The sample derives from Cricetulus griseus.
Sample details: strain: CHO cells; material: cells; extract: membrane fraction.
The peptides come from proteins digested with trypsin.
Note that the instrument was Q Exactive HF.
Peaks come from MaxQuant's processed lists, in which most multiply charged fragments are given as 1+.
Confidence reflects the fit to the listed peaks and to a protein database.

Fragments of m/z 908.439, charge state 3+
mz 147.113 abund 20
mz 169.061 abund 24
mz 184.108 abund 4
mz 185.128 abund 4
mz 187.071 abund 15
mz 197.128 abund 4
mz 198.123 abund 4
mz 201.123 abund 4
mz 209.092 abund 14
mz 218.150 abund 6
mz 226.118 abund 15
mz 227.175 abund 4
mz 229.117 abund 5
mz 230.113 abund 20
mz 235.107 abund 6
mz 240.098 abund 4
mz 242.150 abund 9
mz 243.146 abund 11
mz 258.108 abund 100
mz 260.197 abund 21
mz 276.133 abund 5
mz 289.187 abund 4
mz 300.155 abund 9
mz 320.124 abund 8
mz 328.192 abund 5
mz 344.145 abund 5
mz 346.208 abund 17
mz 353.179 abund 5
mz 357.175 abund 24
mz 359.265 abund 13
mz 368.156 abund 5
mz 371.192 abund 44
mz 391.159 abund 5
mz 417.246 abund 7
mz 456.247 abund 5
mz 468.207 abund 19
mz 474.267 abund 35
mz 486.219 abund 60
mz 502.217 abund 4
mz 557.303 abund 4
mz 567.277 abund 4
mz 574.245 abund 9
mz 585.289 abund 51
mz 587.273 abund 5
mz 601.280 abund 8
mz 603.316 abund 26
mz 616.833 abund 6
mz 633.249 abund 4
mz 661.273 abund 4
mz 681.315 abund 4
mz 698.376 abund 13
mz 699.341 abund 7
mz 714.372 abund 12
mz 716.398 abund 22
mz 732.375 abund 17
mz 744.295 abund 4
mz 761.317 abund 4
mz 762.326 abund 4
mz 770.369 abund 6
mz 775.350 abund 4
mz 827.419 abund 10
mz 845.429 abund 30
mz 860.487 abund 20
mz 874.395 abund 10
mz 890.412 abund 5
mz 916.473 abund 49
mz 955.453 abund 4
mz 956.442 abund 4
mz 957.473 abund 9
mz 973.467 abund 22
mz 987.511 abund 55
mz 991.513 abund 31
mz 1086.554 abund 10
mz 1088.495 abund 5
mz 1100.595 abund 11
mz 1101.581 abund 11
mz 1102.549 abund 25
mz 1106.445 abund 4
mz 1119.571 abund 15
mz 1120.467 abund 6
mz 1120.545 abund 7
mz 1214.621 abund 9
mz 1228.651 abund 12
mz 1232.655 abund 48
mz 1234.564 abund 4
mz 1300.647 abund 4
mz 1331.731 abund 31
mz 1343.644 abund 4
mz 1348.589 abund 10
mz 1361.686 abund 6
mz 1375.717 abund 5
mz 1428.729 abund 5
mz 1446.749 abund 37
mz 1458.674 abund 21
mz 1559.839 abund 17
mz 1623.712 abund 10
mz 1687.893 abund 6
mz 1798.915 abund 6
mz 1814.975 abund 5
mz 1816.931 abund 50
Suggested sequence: NKSEDSTKDDIDFGALAAEIEGAGAAK (high)
Mods: none | Molecular formula: C114H183N31O46 | Bonds covered: 19 of 26 | Source protein: Eukaryotic translation initiation factor 5B (Eif5b, A0A8C2LV21) | Protein's organism: Cricetulus griseus | Measured neutral mass: 2722.295 Da | Stretches of unproven order: N1-K2, S3-E4, K8-D10, I11-D12, G14-A15, I20-E21
Fragment annotation:
- 147.11: y1
- 218.15: y2
- 289.19: y3
- 346.21: y4
- 417.25: y5
- 474.27: y6
- 716.40: y8
- 845.43: y9
- 916.47: y10
- 987.51: y11
- 1100.60: y12
- 1228.65: y14
- 1375.72: y15
- 243.15: b2
- 230.11: b4++
- 574.25: b5
- 661.27: b6
- 762.33: b7
- 1120.47: b10
- 1348.59: b12
- 1623.71: b15
- 201.12: y2-NH3
- 698.38: y8-H2O
- 827.42: y9-H2O
- 226.12: b2-NH3
- 240.10: internal EGA-H2O
- 242.15: internal GAL
- 258.11: internal EGA
- 276.13: internal FGA
- 300.16: internal IEG
- 320.12: internal DFG
- 344.15: internal DDI
- 371.19: internal IEGA
- 391.16: internal DFGA